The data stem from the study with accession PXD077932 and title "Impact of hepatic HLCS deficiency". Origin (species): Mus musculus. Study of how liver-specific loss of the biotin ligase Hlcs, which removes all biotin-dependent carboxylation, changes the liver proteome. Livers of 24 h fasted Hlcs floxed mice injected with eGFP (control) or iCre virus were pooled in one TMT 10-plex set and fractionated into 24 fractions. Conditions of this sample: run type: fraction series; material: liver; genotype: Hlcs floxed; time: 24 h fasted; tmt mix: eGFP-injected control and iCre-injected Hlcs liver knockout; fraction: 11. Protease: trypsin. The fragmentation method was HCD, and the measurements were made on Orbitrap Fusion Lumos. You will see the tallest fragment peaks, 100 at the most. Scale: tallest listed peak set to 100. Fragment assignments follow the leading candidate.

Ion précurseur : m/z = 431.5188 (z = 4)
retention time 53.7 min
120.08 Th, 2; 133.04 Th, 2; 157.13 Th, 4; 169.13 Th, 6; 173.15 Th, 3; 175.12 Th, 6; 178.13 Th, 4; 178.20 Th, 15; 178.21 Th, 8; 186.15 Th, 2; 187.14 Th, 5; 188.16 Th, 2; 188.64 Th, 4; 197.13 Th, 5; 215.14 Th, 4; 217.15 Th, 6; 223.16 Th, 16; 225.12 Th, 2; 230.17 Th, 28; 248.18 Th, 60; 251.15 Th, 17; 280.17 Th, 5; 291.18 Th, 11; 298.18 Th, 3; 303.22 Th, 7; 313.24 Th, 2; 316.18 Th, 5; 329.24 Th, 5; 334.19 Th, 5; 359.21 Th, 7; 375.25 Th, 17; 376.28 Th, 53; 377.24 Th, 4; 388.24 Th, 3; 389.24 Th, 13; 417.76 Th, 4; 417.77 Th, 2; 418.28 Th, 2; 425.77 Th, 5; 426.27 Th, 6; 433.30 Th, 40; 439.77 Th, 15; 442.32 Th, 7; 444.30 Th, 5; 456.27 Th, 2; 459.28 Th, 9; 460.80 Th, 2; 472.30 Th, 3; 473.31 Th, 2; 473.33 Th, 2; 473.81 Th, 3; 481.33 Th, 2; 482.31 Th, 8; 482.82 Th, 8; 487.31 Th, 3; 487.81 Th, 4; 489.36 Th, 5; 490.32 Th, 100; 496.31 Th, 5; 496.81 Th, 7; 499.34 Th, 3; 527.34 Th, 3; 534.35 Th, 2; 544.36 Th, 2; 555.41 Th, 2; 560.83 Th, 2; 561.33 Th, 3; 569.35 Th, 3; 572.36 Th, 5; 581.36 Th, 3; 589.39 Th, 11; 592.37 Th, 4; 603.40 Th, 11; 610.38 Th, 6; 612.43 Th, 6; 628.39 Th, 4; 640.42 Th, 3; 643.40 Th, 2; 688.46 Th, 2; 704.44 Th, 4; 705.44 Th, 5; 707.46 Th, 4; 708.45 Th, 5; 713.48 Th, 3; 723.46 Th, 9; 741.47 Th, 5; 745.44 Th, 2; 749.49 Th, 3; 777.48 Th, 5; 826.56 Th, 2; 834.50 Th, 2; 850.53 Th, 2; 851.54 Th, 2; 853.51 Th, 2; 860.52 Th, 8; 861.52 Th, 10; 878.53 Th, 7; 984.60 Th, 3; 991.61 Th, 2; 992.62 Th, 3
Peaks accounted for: 188.64 (y1(2+)), 217.15 (y2(2+)), 230.17 (intact tag), 280.17 (int(TPV-18)), 291.18 (b3(2+)), 298.18 (int(TPV)), 376.28 (y1), 389.24 (b5(2+)), 433.30 (y2), 439.77 (b6(2+)), 487.31 (b7-18(2+)), 490.32 (y3), 496.31 (b7(2+)), 560.83 (b8(2+)), 581.36 (b3), 603.40 (y4), 749.49 (a5), 777.48 (b5), 850.53 (a6), 860.52 (b6-18), 878.53 (b6), 991.61 (b7)
Proposed sequence: [+229.1629]-HLTPVTLELGGK[+229.1629] (confident, 99%)
PTMs: a TMT 6/10/11-plex tag on the N-terminus and a TMT 6/10/11-plex tag on K12
Cleavages seen: 8 of 11
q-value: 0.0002
Neutral mass: 1722.046 Da